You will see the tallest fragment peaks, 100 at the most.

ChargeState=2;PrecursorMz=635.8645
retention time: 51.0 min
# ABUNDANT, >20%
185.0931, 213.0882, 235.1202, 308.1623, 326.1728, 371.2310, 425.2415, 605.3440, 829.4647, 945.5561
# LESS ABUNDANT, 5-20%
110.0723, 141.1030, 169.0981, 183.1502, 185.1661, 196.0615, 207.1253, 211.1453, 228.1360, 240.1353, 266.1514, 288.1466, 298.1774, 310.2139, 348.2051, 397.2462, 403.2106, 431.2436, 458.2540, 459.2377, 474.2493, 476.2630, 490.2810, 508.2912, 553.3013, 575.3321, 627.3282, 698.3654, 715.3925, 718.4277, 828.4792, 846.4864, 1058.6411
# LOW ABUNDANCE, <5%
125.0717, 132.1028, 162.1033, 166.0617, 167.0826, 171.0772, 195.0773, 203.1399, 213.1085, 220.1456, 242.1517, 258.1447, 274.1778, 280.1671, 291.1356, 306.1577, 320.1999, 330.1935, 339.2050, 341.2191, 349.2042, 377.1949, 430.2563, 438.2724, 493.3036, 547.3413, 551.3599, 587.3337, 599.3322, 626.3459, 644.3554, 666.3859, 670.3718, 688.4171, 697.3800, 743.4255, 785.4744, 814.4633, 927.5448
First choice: DPLVQLPHPAAL [secure]
Modifications: none; Formula: C59H95N15O16; Protein match: TBC1 domain family member 25 (TBC1D25, Q3MII6); Position in protein: 522-533; Taxon: Homo sapiens; Order not fixed by the main ion series: D1-P2
Peak annotations: 110.07: Imm-H, 132.10: y1, 141.10: internal-PA-28, 169.10: internal-PA, 183.15: internal-PL-28, 185.09: a2, 195.08: b2-18, 203.14: y2, 207.13: internal-PH-28, 211.15: internal-PL, 213.09: b2, 228.14: internal-VQ, 235.12: internal-PH, 240.14: internal-PAA, 242.15: internal-QL, 274.18: y3, 298.18: a3, 306.16: internal-HPA, 308.16: b3-18, 310.21: internal-PLV, 326.17: b3, 339.21: internal-QLP, 341.22: internal-LVQ, 348.21: internal-LPH, 371.23: y4, 377.19: internal-HPAA, 397.25: a4, 403.21: internal-PHPA, 425.24: b4, 438.27: internal-PLVQ, 474.25: internal-PHPAA, 476.26: internal-QLPH, 508.29: y5, 551.36: internal-PLVQL, 553.30: b5, 605.34: y6, 666.39: b6, 718.43: y7, 829.46: y8-17, 846.49: y8, 945.56: y9, 1058.64: y10

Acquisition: Sample source (organism): Homo sapiens. Fragmentation was carried out by HCD.